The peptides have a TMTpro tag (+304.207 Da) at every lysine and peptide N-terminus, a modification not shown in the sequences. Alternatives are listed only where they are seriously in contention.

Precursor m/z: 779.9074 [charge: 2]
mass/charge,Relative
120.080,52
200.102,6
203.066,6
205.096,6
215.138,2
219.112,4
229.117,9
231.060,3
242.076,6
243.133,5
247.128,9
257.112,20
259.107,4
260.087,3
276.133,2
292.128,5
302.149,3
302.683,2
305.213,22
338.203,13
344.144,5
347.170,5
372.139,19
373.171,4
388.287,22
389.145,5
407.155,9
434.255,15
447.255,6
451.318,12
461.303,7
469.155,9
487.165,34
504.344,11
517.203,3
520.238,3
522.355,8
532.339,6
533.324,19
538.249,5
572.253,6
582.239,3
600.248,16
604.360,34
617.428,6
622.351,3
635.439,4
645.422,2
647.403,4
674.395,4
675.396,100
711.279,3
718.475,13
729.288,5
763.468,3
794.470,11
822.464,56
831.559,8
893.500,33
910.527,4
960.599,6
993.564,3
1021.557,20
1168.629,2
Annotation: 247.128 [y2], 538.249 [y5], 434.255 [b1], 533.324 [b2], 604.360 [b3], 675.396 [b4], 822.464 [b5], 893.500 [b6], 1021.557 [b7], 1168.629 [b8], 229.117 [y2-18], 373.171 [y4-18], 520.238 [y5-18], 647.403 [a4], 794.470 [a5], 993.564 [a7], 200.102 [AQ internal], 203.066 [SD internal], 205.096 [FG internal], 219.112 [AF internal], 242.076 [GSD-18 internal], 260.087 [GSD internal], 276.133 [QF internal], 292.128 [FGS internal], 347.170 [FAQ internal], 407.155 [FGSD internal], 120.080 [imm(F)], 305.213 [cleaved tag]
Match: EVAAFAQFGSDL
How sure: 99%
Modifications: only the fixed ones
Formula: C65[13C]7H108N14[15N]2O22
Monoisotopic mass: 1557.8000 Da
Precursor mass error: +0.2 ppm
Matched intensity: 61%
Bonds covered: 9 of 11
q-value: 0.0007
Measured neutral mass: 1557.800 Da
Peptide ends: one end was not made by the enzyme
Stretches of unproven order: G9-S10, D11-L12

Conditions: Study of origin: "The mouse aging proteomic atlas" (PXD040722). Species of origin: Mus musculus. Experimental condition: strain: C57BL/6J; genotype: wild type; mixed in run: ages 6, 15, 24 and 30 months. Protein digestion was performed with trypsin. Acquisition was done on Orbitrap Fusion Lumos.